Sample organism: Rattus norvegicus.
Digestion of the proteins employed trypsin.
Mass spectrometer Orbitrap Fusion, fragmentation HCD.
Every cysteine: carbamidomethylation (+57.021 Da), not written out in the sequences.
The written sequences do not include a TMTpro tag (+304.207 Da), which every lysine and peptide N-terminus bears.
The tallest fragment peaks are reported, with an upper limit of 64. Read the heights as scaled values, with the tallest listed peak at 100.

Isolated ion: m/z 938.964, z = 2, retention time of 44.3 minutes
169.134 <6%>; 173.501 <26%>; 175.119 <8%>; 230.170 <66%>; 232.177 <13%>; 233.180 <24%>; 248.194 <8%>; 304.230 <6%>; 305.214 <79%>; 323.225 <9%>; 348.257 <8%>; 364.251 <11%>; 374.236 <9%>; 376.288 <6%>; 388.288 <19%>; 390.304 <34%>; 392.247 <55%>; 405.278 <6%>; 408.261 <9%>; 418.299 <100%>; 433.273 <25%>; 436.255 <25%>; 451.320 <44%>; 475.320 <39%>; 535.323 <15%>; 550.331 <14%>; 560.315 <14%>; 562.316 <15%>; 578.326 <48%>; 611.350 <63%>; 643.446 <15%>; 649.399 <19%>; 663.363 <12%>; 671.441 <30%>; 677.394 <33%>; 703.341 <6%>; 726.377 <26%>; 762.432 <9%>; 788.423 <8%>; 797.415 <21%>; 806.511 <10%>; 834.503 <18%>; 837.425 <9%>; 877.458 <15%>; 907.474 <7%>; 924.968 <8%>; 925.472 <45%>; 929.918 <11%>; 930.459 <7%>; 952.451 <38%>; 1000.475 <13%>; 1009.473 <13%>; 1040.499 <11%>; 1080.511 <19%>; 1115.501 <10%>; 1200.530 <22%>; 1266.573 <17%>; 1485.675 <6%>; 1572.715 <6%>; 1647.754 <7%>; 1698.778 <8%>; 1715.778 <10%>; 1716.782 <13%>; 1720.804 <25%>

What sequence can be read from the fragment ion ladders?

The 2+ precursor at m/z 938.964 corresponds to a neutral mass of 1875.913 Da.

y ladder from the C-terminus, baseline water + proton = 19.018:
y1 451.320: +432.302 = K(+304.21)
y2 611.350: +160.030 = C(+57.02)
y3 726.377: +115.027 = D
y4 797.415: +71.038 = A
y(n) 925.472: +128.057 = maybe Q, or A + G; order not shown
y(n) 1040.499: +115.027 = D
y(n) 1200.530: +160.031 = C(+57.02)
y(n) 1485.675: +285.145 = maybe E + R, or V + W; order not shown
Gap between the last y ion and the whole peptide (MH+): 391.25 = S with the terminal +304.21

The b ladder begins at 1.007 (a proton) and is read from the N-terminus:
b1 392.247: +391.240 = S with the terminal +304.21
b2 578.326: +186.079 = W
b3 677.394: +99.068 = V
b4 837.425: +160.031 = C(+57.02)
b5 952.451: +115.026 = D
b6 1009.473: +57.022 = G
b7 1080.511: +71.038 = A
b(n) 1266.573: +186.062 = maybe W, or A + D, or E + G; order not shown
MH+ less water exceeds the last b ion by 592.34, corresponding to maybe C(+57.02) + K(+304.21); order not shown

With a calculated mass of 1875.910 Da, SWVCDGAADCK is the matched peptide.

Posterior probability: 0.99
Fragment assignments: 305.214 -> intact tag, 364.251 -> a1, 392.247 -> b1, 451.320 -> y1, 550.331 -> a2, 560.315 -> b2-H2O, 578.326 -> b2, 611.350 -> y2, 649.399 -> a3, 677.394 -> b3, 726.377 -> y3, 797.415 -> y4, 837.425 -> b4, 925.472 -> y6, 952.451 -> b5, 1009.473 -> b6, 1040.499 -> y7, 1080.511 -> b7, 1200.530 -> y8, 1266.573 -> b9, 1485.675 -> y10